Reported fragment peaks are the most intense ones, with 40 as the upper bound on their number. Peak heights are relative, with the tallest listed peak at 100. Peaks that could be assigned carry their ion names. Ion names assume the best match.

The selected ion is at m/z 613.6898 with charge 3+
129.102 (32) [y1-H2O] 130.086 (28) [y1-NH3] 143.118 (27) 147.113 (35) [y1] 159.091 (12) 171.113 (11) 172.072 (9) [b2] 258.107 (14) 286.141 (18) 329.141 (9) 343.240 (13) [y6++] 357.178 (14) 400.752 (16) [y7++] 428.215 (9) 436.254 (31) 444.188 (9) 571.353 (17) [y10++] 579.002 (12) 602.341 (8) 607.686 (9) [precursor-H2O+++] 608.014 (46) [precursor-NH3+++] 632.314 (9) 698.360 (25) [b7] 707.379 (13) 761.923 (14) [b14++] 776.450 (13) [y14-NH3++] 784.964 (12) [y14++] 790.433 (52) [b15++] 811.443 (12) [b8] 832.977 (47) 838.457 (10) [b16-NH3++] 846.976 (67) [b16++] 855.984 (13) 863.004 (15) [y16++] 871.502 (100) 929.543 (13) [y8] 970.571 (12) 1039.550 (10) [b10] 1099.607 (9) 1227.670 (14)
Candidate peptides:
1. NGVGRVDIVEDRVLGLK [0.99]
Mods: none | Calculated mass: 1838.0374 Da | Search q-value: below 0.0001 | Taxon: Methanococcus maripaludis | Measured neutral mass: 1838.048 Da | Residues whose order the peaks leave open: G4-D7, R12-L14
Likely co-fragmented peptide: AVDAAWGAEVPSAAEKLR (3+, m/z 614.33): b2 171.113, b3 286.141, b4 357.178, b5 428.215, y8 871.502, y9 970.571, y10 1099.607, y12 1227.670

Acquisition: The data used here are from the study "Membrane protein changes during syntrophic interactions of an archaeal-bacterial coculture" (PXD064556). Species in the dataset: Nitratidesulfovibrio vulgaris str. Hildenborough and Methanococcus maripaludis S2. Conditions of this sample: treatment: monoculture; material: whole cells; medium: CCMA medium, anaerobic, 37 °C; time: stationary phase. Digestion of the proteins employed trypsin. The instrument was Orbitrap Exploris 480, and the fragmentation method was HCD.